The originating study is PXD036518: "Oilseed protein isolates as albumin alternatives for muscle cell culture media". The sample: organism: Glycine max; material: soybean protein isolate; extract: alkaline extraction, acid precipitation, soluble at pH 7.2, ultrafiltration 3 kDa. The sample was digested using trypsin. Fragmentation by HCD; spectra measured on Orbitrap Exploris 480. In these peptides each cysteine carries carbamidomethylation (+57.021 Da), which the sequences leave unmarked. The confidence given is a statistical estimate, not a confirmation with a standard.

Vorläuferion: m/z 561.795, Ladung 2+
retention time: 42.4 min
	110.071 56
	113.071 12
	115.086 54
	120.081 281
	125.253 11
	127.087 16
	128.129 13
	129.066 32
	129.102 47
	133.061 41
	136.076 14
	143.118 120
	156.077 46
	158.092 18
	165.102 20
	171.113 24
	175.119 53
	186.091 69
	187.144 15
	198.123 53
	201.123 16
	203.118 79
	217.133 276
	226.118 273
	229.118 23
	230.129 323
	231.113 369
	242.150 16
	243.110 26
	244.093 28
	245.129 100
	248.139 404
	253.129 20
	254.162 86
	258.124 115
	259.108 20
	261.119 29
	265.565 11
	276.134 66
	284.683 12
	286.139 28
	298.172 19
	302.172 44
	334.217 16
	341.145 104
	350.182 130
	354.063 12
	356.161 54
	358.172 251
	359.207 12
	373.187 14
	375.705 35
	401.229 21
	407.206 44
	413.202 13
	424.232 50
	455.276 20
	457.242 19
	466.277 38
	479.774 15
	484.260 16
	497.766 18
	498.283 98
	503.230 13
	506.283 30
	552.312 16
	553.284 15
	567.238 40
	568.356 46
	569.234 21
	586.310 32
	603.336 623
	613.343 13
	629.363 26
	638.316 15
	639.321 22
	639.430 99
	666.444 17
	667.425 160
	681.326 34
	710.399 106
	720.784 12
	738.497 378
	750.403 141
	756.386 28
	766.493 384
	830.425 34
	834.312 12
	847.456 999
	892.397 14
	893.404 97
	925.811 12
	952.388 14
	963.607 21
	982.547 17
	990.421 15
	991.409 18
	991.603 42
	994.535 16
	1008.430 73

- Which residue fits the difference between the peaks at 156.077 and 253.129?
  The step is 97.052; proline (P) has residue mass 97.053 and matches it.

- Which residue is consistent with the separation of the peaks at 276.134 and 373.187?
  They sit 97.053 apart, and that matches proline (P) (residue mass 97.053).

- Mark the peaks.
  y(1) = 156.08; y(2) = 253.13; y(3) = 350.18; y(4) = 506.28; y(5) = 603.34; y(5)^2 = 302.17; y(6) = 750.40; y(6)^2 = 375.71; y(7) = 847.46; y(7)^2 = 424.23; y(8) = 994.54; y(8)^2 = 497.77; b(2) = 276.13; b(3) = 373.19; b(8)^2 = 484.26; y(4)-NH3^2 = 245.13; y(5)-NH3 = 586.31; y(7)-NH3 = 830.43; b(2)-H2O = 258.12; b(2)-NH3 = 259.11; b(3)-NH3 = 356.16; b(4)-NH3 = 503.23; b(6)-NH3 = 756.39; a(2) = 248.14; precursor-NH3^2 = 553.28; internal PR = 254.16; internal FPR = 401.23; internal PFPR = 498.28; imm. H = 110.07; imm. F = 120.08

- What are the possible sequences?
  QFPFPRPPH (confidence 99%)

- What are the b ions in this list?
  b2, b3 and b8.

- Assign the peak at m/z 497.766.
  Ion: y(8)^2. m/z: 497.766. Corresponds to the last 8 residues (FPFPRPPH), charge 2+.